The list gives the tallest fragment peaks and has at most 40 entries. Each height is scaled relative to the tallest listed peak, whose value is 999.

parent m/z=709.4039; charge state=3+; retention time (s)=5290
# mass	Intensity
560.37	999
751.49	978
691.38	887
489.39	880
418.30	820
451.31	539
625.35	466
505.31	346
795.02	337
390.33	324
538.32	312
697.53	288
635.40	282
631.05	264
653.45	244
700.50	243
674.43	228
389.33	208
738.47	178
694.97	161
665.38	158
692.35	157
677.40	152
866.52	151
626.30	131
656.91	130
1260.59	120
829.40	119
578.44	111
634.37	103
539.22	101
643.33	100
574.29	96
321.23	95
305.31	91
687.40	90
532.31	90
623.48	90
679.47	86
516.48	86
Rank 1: (tmtpro)-TVPSASGQDIQLSSK(tmtpro)
Match confidence: 90%
Alternatives: nothing close
Molecular formula: C79[13C]14H158N20[15N]4O31 | Mass error: +1.1 ppm | Intensity explained: 38% | Protein: E3 ubiquitin-protein ligase HERC2 (HERC2, O95714) | Protein's organism: Homo sapiens | Precursor neutral mass: 2125.190 Da | Peptide ends: one end was not made by the enzyme
Interpreted peaks: {"y1": 451.31, "b2": 505.31, "y2": 538.32, "y2 iso1": 539.22, "b9^2 or a3": 574.29, "y3": 625.35, "y3 iso1": 626.30, "b10^2": 631.05, "b11^2": 694.97, "y4": 738.47, "b12^2": 751.49, "b13^2": 795.02, "b14-H2O^2 or b6-H2O": 829.40, "y5": 866.52, "b10": 1260.59}

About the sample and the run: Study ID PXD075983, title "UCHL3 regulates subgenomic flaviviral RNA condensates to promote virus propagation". organism=Homo sapiens. Sample details: strain: HEK293; material: streptavidin pulldown of cell lysate; extract: biotinylated proteins (BASU proximity labelling, streptavidin enrichment); mixed conditions: ZIKV sfRNA-BoxB or control RNA motif, Zika virus or mock infection. For digestion, trypsin was used. MS2 spectra: CID, acquired on Q Exactive HF. Low-resolution MS/MS; allow 0.5 m/z on fragment masses.